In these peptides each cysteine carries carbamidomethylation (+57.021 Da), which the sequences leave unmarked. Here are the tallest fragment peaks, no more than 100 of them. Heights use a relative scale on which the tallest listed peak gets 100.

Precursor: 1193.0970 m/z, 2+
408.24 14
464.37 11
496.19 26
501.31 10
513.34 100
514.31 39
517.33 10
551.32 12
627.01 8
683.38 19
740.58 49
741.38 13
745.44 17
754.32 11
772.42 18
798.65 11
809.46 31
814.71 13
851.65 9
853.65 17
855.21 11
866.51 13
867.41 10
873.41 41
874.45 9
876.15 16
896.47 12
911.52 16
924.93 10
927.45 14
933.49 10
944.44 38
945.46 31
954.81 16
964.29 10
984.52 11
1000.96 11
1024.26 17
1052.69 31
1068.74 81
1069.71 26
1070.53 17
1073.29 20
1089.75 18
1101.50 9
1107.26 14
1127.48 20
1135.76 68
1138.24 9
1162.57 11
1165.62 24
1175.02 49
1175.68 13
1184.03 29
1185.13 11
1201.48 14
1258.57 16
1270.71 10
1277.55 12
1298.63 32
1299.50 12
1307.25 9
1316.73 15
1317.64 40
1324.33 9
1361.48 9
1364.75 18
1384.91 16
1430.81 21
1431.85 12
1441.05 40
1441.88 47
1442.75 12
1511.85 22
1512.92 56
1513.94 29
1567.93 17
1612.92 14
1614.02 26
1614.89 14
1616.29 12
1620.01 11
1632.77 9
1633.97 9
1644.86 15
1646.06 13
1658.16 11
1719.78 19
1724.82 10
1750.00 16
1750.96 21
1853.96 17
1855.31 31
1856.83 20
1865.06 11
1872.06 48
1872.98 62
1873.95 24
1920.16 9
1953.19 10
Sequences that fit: {"N[Deamidated]GFSLDHTAGSLDN[Deamidated]TLGGIPLQR": "likely", "N[Deamidated]GFSLDHTAGSLDNTLGGIPLQR as its M+1 isotope": "unlikely"}
Source protein: Acetyltransferase, GNAT family protein (H641_01111, U1GJJ9)
Location: 150-172
Protein's organism: Cutibacterium granulosum
Observed mass: 2384.179 Da
Assignments, taking the likeliest candidate: 513.34 (y4), 683.38 (y6), 740.58 (y7), 853.65 (y8), 954.81 (y9), 1069.71 (y10), 1384.91 (y13), 1441.88 (y14), 1512.92 (y15), 1614.02 (y16), 1750.96 (y17), 876.15 (y17(2+)), 1107.26 (y21(2+)), 1135.76 (y22(2+)), 772.42 (b7), 873.41 (b8), 944.44 (b9), 1316.73 (b13), 1872.98 (b19), 1052.69 (y10-17), 754.32 (b7-18), 927.45 (b9-17), 984.52 (b10-17), 1298.63 (b13-18), 514.31 (y4 isotope), 874.45 (b8 isotope), 1299.50 (b13-18 isotope), 1442.75 (y14 isotope), 1513.94 (y15 isotope), 1614.89 (y16 isotope), 1873.95 (b19 isotope)

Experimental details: The sample was taken from Cutibacterium granulosum DSM 20700. Proteolysis: trypsin. Instrument: Orbitrap Fusion Lumos (fragmentation by CID). MS2 resolution: low (0.5 m/z tolerance).